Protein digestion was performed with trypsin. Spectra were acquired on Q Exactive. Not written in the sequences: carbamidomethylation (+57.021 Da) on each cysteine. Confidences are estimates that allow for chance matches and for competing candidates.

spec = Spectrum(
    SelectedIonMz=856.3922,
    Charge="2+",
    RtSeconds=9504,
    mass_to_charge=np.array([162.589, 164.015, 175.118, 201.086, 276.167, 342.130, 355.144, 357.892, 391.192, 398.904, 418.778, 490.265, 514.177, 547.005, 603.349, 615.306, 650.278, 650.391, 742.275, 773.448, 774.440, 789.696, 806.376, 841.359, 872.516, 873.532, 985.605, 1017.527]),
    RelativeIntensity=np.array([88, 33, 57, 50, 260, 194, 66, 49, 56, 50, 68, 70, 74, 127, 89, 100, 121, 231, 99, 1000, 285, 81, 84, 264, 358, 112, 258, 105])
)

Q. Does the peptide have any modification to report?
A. Yes, phosphorylation on S3.

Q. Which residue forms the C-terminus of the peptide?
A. R, that is, arginine.

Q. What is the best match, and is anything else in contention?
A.
1. AES[Phospho]DEDLVGLLVDTR (99%)

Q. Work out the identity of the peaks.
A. 175.118 (y1); 201.086 (b2); 276.167 (y2); 391.192 (y3); 490.265 (y4); 514.177 (b5-H3PO4); 603.349 (y5); 773.448 (y7); 841.359 (b8-H3PO4); 872.516 (y8); 985.605 (y9)

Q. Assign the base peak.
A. m/z 773.448 is due to y7, that is, the last 7 residues (GLLVDTR), charge 1+.

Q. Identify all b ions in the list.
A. b2.